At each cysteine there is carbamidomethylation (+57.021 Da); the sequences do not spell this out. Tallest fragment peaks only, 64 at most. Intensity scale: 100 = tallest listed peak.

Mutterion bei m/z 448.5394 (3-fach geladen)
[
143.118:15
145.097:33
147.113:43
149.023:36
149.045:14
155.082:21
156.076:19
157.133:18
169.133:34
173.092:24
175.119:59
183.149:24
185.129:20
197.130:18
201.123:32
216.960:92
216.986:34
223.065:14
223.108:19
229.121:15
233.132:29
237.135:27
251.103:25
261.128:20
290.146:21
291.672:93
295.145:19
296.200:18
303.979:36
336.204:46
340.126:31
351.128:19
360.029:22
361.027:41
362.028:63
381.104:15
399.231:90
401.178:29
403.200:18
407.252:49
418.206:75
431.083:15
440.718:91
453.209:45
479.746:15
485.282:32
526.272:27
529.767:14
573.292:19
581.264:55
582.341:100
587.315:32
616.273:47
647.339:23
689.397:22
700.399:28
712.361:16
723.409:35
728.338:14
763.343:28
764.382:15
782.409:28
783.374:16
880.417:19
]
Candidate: DSHLYFYQDR (prob. 0.99)
Molecular formula: C61H82N16O19; Calculated monoisotopic mass: 1342.5942 Da; Error: +1.6 ppm; Cleavages seen: 7 of 9; Protein match: Actin filament-associated protein 1-like 2 (AFAP1L2, Q17R10); Position in protein: 377-386; Organism: Bos taurus; Observed mass: 1342.596 Da; Residues whose order the peaks leave open: D1-H3
Assigned peaks:
418.206	y(3)
175.119	y(1)
581.264	y(4)
616.273	b(5)
453.209	b(4)
340.126	b(3)
401.178	y(3)-NH3
763.343	b(6)
290.146	y(2)
728.338	y(5)

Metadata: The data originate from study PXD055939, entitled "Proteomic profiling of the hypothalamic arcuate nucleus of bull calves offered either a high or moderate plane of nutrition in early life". Species sampled: Bos taurus. The digestion used trypsin. Instrument: Q Exactive HF (fragmentation by HCD).